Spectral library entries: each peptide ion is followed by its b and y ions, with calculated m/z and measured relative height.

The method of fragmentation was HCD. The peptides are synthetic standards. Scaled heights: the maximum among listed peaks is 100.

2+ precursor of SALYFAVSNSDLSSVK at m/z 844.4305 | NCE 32
147.113; 9 [y1+] | 159.076; 23 [b2+] | 246.181; 4 [y2+] | 272.160; 95 [b3+] | 333.213; 16 [y3+] | 420.245; 31 [y4+] | 435.224; 20 [b4+] | 533.329; 26 [y5+] | 582.292; 8 [b5+] | 648.356; 11 [y6+]
653.329; 10 [b6+] | 735.388; 16 [y7+] | 752.398; 3 [b7+] | 849.431; 24 [y8+] | 936.463; 100 [y9+] | 1035.532; 63 [y10+] | 1106.569; 79 [y11+] | 1253.637; 62 [y12+] | 1416.701; 16 [y13+] | 1529.785; 1 [y14+]

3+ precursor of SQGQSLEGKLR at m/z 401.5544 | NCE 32
175.119; 33 [y1+] | 216.098; 32 [b2+] | 237.163; 12 [y4++] | 273.119; 19 [b3+] | 288.203; 24 [y2+] | 301.685; 6 [y5++] | 358.227; 10 [y6++] | 401.743; 27 [y7++] | 416.298; 8 [y3+] | 465.772; 2 [y8++]
473.319; 98 [y4+] | 488.210; 2 [b5+] | 494.283; 20 [y9++] | 602.362; 100 [y5+] | 715.446; 33 [y6+] | 802.478; 77 [y7+]

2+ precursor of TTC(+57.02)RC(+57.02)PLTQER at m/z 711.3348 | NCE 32
175.119; 100 [y1+] | 203.103; 9 [b2+] | 432.220; 15 [y3+] | 519.234; 28 [b4+] | 533.268; 21 [y4+] | 610.287; 15 [y9++] | 660.811; 20 [y10++] | 679.265; 30 [b5+] | 743.405; 78 [y6+] | 889.402; 38 [b7+]
903.435; 74 [y7+] | 990.450; 18 [b8+] | 1118.508; 14 [b9+] | 1219.567; 16 [y9+] | 1247.551; 58 [b10+]

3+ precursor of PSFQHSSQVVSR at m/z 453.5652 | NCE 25
175.119; 4 [y1+] | 185.092; 11 [b2+] | 262.151; 8 [y2+] | 299.143; 18 [b5++] | 342.659; 20 [b6++] | 361.219; 22 [y3+] | 381.709; 1 [y7++] | 386.175; 5 [b7++] | 450.204; 12 [b8++] | 450.238; 9 [y8++]
460.219; 7 [b4+] | 460.288; 23 [y4+] | 499.738; 6 [b9++] | 514.268; 6 [y9++] | 549.272; 1 [b10++] | 587.802; 34 [y10++] | 588.346; 17 [y5+] | 597.278; 6 [b5+] | 631.318; 100 [y11++] | 675.378; 23 [y6+]
762.410; 24 [y7+] | 771.342; 2 [b7+] | 899.469; 11 [y8+]